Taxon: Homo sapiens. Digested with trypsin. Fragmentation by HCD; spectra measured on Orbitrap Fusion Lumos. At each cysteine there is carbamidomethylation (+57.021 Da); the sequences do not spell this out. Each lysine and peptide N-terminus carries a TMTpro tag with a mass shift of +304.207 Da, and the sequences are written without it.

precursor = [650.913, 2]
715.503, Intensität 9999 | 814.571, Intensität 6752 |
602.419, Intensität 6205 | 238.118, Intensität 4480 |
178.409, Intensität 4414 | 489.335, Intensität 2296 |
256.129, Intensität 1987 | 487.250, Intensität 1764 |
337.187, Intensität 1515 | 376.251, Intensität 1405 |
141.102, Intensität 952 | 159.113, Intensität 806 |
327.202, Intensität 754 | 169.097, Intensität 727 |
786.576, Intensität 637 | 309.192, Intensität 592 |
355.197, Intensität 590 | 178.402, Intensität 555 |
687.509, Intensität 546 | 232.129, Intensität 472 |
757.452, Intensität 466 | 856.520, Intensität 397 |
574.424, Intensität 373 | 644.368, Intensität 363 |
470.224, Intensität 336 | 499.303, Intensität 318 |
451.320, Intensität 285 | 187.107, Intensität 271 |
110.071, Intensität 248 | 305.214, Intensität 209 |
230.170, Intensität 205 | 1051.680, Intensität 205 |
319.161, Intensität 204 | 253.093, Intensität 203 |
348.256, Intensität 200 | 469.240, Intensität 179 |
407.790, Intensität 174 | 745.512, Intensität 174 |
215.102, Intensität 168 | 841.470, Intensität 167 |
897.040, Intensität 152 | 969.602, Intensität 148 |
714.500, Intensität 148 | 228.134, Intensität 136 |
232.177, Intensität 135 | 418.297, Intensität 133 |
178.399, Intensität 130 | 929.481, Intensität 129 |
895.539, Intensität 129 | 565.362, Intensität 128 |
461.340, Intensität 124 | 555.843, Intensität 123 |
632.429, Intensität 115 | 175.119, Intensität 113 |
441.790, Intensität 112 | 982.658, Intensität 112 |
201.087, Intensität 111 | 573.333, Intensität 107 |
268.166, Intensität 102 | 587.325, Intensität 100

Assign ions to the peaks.
y2 (232.129); y3 (319.161); y5 (487.250); b1 (376.251); b2 (489.335); b3 (602.419); b4 (715.503); b5 (814.571); b7 (982.658); y2-NH3 (215.102); y5-H2O (469.240); y5-NH3 (470.224); b8-H2O (1051.680); a1 (348.256); a2 (461.340); a3 (574.424); a4 (687.509); a5 (786.576); internal PA-CO (141.102); internal SV-CO (159.113); internal PA (169.097); internal SV (187.107); internal PAS-H2O (238.118); internal PAS (256.129); internal VPA (268.166); internal VPAS (355.197); cleaved tag (305.214)

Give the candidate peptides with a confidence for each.
1. ALLLVPASVN [firm]

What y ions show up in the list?
y2, y3 and y5.

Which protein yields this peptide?
Nucleoporin NUP188 (NUP188, Q5SRE5), residues 1142 to 1151.

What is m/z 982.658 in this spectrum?
m/z 982.658 is assigned as b7, that is, the first 7 residues (ALLLVPA), charge 1+.